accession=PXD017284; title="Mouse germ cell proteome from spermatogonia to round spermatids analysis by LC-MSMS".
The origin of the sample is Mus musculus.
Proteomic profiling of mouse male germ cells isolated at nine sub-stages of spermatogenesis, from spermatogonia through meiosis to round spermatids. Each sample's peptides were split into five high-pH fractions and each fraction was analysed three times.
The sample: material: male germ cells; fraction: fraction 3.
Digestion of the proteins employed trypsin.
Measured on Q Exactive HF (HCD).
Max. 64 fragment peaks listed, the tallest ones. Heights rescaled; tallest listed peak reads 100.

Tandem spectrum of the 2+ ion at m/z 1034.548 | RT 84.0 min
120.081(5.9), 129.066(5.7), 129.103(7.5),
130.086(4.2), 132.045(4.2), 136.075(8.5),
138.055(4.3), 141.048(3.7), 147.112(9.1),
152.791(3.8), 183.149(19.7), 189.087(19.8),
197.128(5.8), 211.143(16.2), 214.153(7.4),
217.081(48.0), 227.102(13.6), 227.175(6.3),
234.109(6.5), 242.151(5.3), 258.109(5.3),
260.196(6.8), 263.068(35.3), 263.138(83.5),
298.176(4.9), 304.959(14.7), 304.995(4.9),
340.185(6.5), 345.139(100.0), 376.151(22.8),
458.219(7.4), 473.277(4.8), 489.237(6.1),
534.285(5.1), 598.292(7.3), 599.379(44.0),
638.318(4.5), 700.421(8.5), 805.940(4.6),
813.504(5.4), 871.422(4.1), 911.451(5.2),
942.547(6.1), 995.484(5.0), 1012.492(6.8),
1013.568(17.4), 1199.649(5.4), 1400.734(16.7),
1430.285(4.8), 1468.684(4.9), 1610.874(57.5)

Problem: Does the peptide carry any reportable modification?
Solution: No, there is none to report.

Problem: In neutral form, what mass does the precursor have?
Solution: The expression (m/z − 1.00728) × 2 evaluates to 2067.081 Da.

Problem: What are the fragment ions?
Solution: y1 (147.112), y2 (260.196), y5 (599.379), y6 (700.421), y7 (813.504), y8 (942.547), y12 (1400.734), y14 (1610.874), y14++ (805.940), b2 (217.081), b3 (345.139), b4 (458.219), y1-H2O (129.103), y1-NH3 (130.086), a2 (189.087), int(IP-CO) (183.149), int(IP) (211.143), int(QI-CO) (214.153), int(PE) (227.102), int(LL) (227.175), int(QI) (242.151), int(EQ) (258.109), int(PLS) (298.176), int(PEL) (340.185), int(PLSNW) (598.292)

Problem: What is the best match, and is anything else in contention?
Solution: SEQIPLSNWAELTPELLK
Reliability: confident, 99%